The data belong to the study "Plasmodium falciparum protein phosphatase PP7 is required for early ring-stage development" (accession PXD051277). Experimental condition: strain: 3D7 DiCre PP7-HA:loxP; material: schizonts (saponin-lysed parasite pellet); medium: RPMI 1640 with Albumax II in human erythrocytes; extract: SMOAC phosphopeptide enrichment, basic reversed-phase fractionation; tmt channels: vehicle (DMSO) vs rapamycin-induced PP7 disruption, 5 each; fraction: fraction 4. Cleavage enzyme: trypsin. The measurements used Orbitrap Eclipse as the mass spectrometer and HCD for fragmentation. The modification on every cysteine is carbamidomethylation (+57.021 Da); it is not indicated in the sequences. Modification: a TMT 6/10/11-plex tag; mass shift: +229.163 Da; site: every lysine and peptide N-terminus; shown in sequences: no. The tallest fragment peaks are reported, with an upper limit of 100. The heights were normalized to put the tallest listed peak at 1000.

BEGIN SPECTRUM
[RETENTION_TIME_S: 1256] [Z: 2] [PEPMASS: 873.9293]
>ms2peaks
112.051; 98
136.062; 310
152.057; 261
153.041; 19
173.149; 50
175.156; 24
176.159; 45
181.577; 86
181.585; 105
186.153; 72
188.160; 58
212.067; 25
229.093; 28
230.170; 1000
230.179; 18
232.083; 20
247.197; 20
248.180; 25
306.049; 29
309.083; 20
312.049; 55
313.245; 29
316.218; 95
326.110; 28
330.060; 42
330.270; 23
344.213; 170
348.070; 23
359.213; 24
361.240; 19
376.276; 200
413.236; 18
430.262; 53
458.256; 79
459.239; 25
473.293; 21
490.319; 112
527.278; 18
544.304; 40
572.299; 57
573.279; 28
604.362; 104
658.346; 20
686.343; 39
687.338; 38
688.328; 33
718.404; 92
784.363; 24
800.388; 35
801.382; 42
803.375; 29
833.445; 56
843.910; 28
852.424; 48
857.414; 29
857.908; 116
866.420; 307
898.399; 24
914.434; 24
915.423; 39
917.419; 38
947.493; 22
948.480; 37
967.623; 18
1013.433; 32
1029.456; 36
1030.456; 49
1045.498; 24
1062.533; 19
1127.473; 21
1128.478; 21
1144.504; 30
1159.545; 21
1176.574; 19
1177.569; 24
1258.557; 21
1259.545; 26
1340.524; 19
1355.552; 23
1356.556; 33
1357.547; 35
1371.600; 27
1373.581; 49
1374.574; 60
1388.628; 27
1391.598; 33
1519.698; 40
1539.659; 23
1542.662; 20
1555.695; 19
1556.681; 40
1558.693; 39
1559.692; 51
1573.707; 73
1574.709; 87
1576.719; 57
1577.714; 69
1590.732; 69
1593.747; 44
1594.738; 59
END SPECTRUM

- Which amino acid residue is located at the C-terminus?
  It is lysine (K).

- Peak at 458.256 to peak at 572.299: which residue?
  Between the peaks lies a gap of 114.043, matching asparagine (N), for which the residue mass is 114.043.

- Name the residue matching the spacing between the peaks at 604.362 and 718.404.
  The distance between the peaks is 114.042, which fits the residue mass of asparagine (N), 114.043.

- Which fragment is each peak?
  cleaved tag at 230.170, y1 at 376.276, b1 at 344.213, y2 at 490.319, y3 at 604.362, a1 at 316.218, y4 at 718.404, b2 at 458.256, b3 at 572.299, a2 at 430.262, a3 at 544.304, b4 at 686.343, b7 at 1029.456, b5 at 800.388, b6 at 914.434, y2-NH3 at 473.293, a4 at 658.346

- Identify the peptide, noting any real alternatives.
  1) NNNNNNDNNNK | 0.99

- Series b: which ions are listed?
  b1, b2, b3, b4, b5, b6 and b7.

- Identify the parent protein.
  Uncharacterized protein (PF3D7_1146800, Q8IHQ0), residues 2791 to 2801 (not unique: other genes encoding it, 2).

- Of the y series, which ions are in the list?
  y1, y2, y3 and y4.

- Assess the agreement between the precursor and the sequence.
  Using the theoretical m/z of 873.9296, one obtains an error of -0.4 ppm.